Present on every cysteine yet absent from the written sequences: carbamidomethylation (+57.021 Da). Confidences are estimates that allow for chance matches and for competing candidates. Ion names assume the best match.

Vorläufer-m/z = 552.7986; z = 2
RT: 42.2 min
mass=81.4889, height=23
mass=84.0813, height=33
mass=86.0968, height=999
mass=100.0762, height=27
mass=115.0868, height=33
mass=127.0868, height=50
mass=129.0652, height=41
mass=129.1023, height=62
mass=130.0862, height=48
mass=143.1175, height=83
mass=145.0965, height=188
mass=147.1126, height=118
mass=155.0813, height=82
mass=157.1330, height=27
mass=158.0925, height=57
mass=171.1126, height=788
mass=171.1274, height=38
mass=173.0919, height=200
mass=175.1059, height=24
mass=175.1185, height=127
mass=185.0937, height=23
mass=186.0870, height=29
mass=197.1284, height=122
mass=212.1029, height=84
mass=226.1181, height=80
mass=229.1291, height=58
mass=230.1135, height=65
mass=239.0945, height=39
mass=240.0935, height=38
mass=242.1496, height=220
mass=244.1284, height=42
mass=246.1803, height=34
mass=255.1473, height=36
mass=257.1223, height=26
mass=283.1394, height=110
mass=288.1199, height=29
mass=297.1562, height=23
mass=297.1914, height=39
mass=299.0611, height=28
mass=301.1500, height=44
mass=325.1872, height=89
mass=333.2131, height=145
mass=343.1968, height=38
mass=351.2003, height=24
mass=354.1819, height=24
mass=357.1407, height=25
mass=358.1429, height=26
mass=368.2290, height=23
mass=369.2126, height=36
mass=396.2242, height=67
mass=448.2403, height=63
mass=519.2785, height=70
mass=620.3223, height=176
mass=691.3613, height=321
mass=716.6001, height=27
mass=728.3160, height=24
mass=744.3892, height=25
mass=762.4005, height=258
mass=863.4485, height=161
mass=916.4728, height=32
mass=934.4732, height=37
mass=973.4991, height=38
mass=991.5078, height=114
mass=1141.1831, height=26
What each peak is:
y1 +K: 147.1126
y2 +V: 246.1803
y3 +S: 333.2131
y4 +D: 448.2403
y5 +A: 519.2785
y6 +T: 620.3223
y7 +A: 691.3613
y8 +A: 762.4005
y9 +T: 863.4485
y10 +A: 934.4732
y11 +G: 991.5078
b2 +LG: 171.1126
b3 +A: 242.1496
b4 +T: 343.1968
y1-H2O: 129.1023
y1-NH3: 130.0862
y8-H2O: 744.3892
y10-H2O: 916.4728
y11-H2O: 973.4991
b4-H2O: 325.1872
b5-H2O: 396.2242
a2: 143.1175
internal GA: 129.0652
internal AT-CO: 145.0965
internal AT-H2O: 155.0813
internal AT: 173.0919
internal GAT-H2O: 212.1029
internal ATA-H2O: 226.1181
internal GAT: 230.1135
internal ATA: 244.1284
internal TAD: 288.1199
internal GATA: 301.1500
imm(K-NH3): 84.0813
imm(L/I): 86.0968
Interpretation: LGATAATADSVK
ID confidence: very strong, 99%
Elemental formula: C46H81N13O18
Explained intensity: 80%
From protein: Uncharacterized protein (CHLRE_13g581600v5, A8HTX7)
Protein's organism: Chlamydomonas reinhardtii
Order not fixed by the main ion series: none

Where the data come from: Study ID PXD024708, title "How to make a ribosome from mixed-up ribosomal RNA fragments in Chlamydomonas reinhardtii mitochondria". The origin of the sample is Chlamydomonas reinhardtii. Protein digestion was performed with trypsin. The mass spectrometer was Q Exactive.